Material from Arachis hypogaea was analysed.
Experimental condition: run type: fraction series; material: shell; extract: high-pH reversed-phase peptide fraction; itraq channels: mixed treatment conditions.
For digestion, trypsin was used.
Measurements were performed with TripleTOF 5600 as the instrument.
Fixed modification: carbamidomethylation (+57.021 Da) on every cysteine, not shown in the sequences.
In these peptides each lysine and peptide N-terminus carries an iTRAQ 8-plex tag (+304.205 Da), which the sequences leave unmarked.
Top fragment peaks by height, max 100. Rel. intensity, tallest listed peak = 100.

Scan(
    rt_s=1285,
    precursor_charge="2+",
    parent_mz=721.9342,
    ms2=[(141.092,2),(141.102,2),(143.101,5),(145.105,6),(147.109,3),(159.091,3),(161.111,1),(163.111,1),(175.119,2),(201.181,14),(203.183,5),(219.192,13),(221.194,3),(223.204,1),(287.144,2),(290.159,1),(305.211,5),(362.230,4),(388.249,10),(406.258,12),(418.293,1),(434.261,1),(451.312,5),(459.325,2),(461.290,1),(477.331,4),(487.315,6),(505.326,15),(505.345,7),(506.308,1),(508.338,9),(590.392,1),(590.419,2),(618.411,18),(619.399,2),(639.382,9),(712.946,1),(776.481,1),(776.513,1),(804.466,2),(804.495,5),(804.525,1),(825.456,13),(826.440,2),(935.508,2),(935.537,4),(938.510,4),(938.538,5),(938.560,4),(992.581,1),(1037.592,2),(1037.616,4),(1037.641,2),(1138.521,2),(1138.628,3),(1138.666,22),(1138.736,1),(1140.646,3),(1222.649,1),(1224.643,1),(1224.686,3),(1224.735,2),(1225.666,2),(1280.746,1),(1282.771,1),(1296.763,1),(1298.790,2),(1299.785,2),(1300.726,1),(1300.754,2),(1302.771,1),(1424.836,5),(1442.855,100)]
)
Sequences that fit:
1. TVIWMGK 0.99
PTMs: only the fixed ones; Error: -2.6 ppm; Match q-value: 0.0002; Precursor neutral mass: 1441.854 Da; Order not fixed by the main ion series: none
Matched peaks: 1442.855 (p), 618.411 (b(3)), 505.326 (b(2)), 825.456 (y(4)), 406.258 (b(1)), 639.382 (y(3)), 508.338 (y(2)), 487.315 (b(2)-H2O), 451.312 (y(1)), 938.538 (y(5)), 804.495 (b(4)), 305.211 (whole tag), 1037.616 (y(6)), 935.537 (b(5)), 477.331 (a(2)), 159.091 (W immonium), 590.419 (a(3))